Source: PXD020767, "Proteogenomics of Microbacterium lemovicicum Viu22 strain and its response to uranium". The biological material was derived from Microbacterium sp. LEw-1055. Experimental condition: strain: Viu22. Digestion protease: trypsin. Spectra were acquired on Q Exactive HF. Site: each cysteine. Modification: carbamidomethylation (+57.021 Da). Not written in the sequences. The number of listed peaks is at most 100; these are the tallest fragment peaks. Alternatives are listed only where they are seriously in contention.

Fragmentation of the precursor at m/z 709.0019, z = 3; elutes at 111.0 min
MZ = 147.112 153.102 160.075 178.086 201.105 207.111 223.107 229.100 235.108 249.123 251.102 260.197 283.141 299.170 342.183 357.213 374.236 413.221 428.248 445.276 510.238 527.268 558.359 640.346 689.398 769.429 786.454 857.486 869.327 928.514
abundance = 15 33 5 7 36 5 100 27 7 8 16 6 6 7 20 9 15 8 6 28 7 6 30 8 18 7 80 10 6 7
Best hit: SYGTFDDTFYAAPMLANLK [99%]
Modifications: none
Molecular formula: C98H141N21O30S
Theoretical neutral mass: 2123.9874 Da
Error: -1.7 ppm
Share of listed intensity explained: 88%
Bond coverage: 10 of 18
Neutral mass: 2123.984 Da
Stretches of unproven order: S1-Y2, G3-Y10
Fragment assignments: 223.107 [a(2)+], 786.454 [y(7)+], 201.105 [int(PM-CO)], 558.359 [y(5)+], 445.276 [y(4)+], 229.100 [int(PM)], 342.183 [int(PML)], 689.398 [y(6)+], 251.102 [b(2)+], 147.112 [y(1)+], 374.236 [y(3)+], 857.486 [y(8)+], 357.213 [y(3)-NH3+], 249.123 [int(TF)], 640.346 [int(PMLANL)], 413.221 [int(APML)], 235.108 [int(YA)], 928.514 [y(9)+], 299.170 [int(LAN)], 769.429 [y(7)-NH3+], 869.327 [b(8)-H2O+], 428.248 [y(4)-NH3+], 260.197 [y(2)+], 207.111 [int(YA-CO)]